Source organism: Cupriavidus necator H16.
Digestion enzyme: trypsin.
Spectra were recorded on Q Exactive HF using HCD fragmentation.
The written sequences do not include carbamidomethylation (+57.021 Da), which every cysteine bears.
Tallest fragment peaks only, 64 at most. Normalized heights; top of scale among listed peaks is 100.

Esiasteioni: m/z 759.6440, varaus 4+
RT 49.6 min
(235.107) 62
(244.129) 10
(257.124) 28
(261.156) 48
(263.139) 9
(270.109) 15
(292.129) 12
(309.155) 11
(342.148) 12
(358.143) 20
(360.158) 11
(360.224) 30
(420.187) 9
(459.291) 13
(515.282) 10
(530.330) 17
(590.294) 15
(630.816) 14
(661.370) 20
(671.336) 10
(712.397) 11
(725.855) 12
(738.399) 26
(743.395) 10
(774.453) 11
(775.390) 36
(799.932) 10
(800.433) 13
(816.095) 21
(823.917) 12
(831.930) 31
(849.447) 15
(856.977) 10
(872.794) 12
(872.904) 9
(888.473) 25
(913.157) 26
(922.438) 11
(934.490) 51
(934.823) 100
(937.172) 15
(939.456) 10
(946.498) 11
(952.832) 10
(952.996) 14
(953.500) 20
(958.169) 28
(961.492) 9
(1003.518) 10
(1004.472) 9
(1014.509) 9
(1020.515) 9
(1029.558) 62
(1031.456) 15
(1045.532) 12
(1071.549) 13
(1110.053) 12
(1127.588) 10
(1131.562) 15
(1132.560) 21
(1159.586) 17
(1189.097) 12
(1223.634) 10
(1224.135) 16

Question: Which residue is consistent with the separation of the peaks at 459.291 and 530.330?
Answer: The two peaks differ by 71.039; this matches alanine (A), residue mass 71.037.

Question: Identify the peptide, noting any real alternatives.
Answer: YAGQAVKVEGQELLVM[Oxidation]REEDIMAVVNK (99%)

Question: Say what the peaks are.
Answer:
b2: 235.107
y2-NH3: 244.129
AGQ internal: 257.124
y2: 261.156
b3: 292.129
DIM internal: 360.158
y3: 360.224
b4: 420.187
y4: 459.291
y5: 530.330
b6: 590.294
b12 2+: 630.816
y6: 661.370
y12 2+: 725.855
y13-CH4SO 2+: 743.395
y7: 774.453
y13 2+: 775.390
y14-CH4SO 2+: 799.932
b8-NH3: 800.433
y21 3+: 816.095
y14 2+: 831.930
y23 3+: 872.794
y15 2+: 888.473
y25 3+: 934.490
y25 3+ 13C: 934.823
b9: 946.498
y16 2+: 952.996
y16 2+ 13C: 953.500
y26 3+: 958.169
b10: 1003.518
y18 2+: 1045.532
y19 2+: 1110.053
y20-CH4SO 2+: 1127.588
y20 2+: 1159.586
y21 2+: 1223.634
y21 2+ 13C: 1224.135